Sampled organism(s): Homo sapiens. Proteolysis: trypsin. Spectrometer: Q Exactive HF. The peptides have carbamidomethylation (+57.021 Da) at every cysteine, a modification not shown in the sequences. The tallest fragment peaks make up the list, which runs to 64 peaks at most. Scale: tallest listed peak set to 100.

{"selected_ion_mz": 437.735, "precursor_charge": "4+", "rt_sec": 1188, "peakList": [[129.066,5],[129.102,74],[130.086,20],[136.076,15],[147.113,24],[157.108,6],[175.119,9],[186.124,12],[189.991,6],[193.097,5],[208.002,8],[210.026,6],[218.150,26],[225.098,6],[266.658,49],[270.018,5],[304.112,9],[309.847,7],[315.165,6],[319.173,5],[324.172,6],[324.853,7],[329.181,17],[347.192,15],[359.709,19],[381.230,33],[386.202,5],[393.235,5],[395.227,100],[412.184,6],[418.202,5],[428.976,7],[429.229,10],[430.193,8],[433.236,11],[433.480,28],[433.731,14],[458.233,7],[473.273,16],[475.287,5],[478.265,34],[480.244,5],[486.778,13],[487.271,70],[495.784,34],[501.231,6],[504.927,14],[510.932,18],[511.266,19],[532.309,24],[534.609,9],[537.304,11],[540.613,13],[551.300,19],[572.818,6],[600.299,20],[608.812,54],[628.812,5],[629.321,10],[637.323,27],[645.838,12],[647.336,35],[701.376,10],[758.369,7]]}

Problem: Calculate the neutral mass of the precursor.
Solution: 1746.911 Da. Working: subtract the proton mass 1.00728 from the m/z, then multiply by 4.

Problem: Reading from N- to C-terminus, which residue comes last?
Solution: Lysine, symbol K.

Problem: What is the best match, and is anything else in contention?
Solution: RPRPPNAPSQDGKEAK (prob. 0.99)

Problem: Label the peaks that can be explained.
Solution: {"147.113": "y1", "218.150": "y2", "347.192": "y3", "475.287": "y4", "532.309": "y5", "266.658": "y5++", "647.336": "y6", "324.172": "y6++", "480.244": "y9++", "359.709": "b6++", "395.227": "b7++", "487.271": "b9++", "551.300": "b10++", "608.812": "b11++", "637.323": "b12++", "701.376": "b13++", "510.932": "b14+++", "534.609": "b15+++", "129.102": "y1-H2O", "130.086": "y1-NH3", "329.181": "y3-H2O", "629.321": "y6-H2O", "315.165": "y6-H2O++", "758.369": "y7-NH3", "393.235": "b3-NH3", "478.265": "b9-H2O++", "600.299": "b11-NH3++", "628.812": "b12-NH3++", "433.236": "prec-H2O++++", "433.480": "prec-NH3++++", "186.124": "int GK", "386.202": "int GKEA", "430.193": "int DGKE", "433.731": "prec-NH3++++ M+1", "511.266": "b14+++ M+1"}

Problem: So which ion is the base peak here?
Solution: You are looking at b7++ at m/z 395.227, which corresponds to the first 7 residues (RPRPPNA), charge 2+.

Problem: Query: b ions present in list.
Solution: b6, b7, b9, b10, b11, b12, b13, b14 and b15.